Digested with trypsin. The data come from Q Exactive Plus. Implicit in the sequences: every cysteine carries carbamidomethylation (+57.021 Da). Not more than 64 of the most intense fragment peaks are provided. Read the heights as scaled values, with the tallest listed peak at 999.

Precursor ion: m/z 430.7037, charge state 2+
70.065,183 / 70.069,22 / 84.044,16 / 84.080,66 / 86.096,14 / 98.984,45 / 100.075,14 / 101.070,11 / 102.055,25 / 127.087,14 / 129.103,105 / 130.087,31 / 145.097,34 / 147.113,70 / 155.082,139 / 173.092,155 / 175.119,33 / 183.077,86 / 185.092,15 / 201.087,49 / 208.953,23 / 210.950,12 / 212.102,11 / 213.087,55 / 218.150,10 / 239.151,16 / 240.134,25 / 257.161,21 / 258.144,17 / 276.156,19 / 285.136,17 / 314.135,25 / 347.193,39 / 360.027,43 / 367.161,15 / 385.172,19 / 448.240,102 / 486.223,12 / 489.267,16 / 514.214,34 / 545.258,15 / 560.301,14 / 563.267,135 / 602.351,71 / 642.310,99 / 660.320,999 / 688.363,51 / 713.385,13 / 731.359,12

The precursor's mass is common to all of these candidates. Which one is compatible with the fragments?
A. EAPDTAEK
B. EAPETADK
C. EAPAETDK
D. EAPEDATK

Which one? A, EAPDTAEK. Matched fragment ions of the b and y series: 9 for A, 5 for B, 5 for C and 5 for D.

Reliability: 0.99
Assigned peaks: 147.11 (y1), 276.16 (y2), 347.19 (y3), 448.24 (y4), 563.27 (y5), 660.32 (y6), 731.36 (y7), 201.09 (b2), 514.21 (b5), 129.10 (y1-H2O), 130.09 (y1-NH3), 258.14 (y2-H2O), 545.26 (y5-H2O), 642.31 (y6-H2O), 183.08 (b2-H2O), 102.06 (a1), 173.09 (a2), 486.22 (a5), 185.09 (int PD-CO), 213.09 (int PD), 314.14 (int PDT), 385.17 (int APDT), 70.07 (immonium P), 84.04 (immonium E-H2O), 84.08 (immonium K-NH3)